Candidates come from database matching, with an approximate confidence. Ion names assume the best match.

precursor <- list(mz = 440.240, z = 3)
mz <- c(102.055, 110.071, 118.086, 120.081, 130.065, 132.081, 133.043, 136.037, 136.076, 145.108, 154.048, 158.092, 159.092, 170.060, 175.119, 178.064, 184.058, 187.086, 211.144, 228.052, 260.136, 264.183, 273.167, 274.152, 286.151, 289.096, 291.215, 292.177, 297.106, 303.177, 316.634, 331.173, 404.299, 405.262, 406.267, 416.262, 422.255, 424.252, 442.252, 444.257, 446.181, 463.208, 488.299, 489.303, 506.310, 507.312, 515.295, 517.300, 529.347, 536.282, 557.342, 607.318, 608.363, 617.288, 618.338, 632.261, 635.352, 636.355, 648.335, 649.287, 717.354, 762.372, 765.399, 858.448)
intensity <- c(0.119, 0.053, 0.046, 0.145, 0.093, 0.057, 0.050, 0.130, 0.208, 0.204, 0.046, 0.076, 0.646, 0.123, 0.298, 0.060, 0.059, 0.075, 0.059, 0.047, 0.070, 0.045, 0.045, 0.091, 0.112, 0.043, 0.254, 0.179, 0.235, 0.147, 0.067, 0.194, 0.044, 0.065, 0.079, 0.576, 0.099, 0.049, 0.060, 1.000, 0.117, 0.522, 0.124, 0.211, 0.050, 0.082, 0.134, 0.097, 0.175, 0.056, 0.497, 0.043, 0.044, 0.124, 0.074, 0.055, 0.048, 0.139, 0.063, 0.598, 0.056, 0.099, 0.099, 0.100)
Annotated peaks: 175.12 = y1; 303.18 = y2; 463.21 = y3; 649.29 = y4; 762.37 = y5; 274.15 = b1; 331.17 = b2; 444.26 = b3; 557.34 = b4; 158.09 = y1-NH3; 286.15 = y2-NH3; 446.18 = y3-NH3; 632.26 = y4-NH3; 316.63 = y4-NH3++; 416.26 = a3; 529.35 = a4; 289.10 = internal C[Carbamidomethyl]Q; 102.06 = imm E; 133.04 = imm C(cam); 159.09 = imm W; 145.11 = intact tag
Peptide matches:
- [iTRAQ4plex]-EGLLLWC[Carbamidomethyl]QR - 0.99
Formula: C56[13C]3H95N16[15N]O15S
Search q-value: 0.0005
Precursor neutral mass: 1317.698 Da

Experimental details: Organism: Mus musculus. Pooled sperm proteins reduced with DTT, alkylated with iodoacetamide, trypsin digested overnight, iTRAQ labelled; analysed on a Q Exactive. Sample conditions: material: sperm; itraq mix: Cmtm4 knockout and wild type. Proteolytic enzyme: trypsin. Source instrument: Q Exactive.